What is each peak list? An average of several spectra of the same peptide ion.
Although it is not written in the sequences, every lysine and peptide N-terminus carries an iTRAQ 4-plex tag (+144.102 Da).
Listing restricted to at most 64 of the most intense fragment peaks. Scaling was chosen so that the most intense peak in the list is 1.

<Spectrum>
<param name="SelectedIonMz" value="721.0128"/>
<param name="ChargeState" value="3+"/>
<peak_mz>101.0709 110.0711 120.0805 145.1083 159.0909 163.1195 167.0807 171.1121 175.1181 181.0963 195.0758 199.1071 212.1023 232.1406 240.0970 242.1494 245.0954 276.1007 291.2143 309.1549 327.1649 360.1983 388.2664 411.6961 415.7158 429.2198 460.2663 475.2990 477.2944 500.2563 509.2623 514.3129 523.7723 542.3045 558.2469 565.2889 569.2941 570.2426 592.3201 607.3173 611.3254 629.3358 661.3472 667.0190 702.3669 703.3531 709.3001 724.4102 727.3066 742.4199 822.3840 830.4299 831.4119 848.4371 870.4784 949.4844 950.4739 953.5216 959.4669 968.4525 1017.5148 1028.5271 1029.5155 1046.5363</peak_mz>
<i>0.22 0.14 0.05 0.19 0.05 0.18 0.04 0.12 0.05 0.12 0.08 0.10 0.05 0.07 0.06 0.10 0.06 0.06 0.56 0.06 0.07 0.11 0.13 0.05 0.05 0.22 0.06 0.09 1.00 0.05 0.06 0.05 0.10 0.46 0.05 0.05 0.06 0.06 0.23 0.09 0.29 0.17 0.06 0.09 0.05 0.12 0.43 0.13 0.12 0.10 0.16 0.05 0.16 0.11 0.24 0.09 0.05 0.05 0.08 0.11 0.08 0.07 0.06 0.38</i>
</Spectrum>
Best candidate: SQS(ph)LSLQM(ox)PTQQDWK
Probability: 0.98
Modifications: phosphorylation on S3 and oxidation on M8 | Theoretical neutral mass: 2160.0166 Da | Protein match: AMP deaminase 3 (Ampd3, O08739)
Identified fragments: 291.21 -> y1, 477.29 -> y2, 592.32 -> y3, 848.44 -> y5, 949.48 -> y6, 1046.54 -> y7, 523.77 -> y7^2+, 232.14 -> b1, 360.20 -> b2, 727.31 -> b5, 968.45 -> b7, 460.27 -> y2-17, 702.37 -> y4-18, 703.35 -> y4-17, 830.43 -> y5-18, 831.41 -> y5-17, 415.72 -> y5-18^2+, 1028.53 -> y7-18, 1029.52 -> y7-17, 429.22 -> b3-98, 542.30 -> b4-98, 629.34 -> b5-98, 709.30 -> b5-18, 742.42 -> b6-98, 822.38 -> b6-18, 870.48 -> b7-98, 1017.51 -> b8-98, 171.11 -> int. PT-28, 181.10 -> int. PT-18, 199.11 -> int. PT, 242.15 -> int. LQ, 245.10 -> int. M(ox)P, 276.10 -> int. QM(ox), 309.15 -> int. PTQ-18, 327.16 -> int. PTQ, 570.24 -> int. PTQQD, 101.07 -> Q immonium, 159.09 -> W immonium, 145.11 -> whole tag, 950.47 -> y6 isotope

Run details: Biological source: Mus musculus. Fragmentation used: HCD.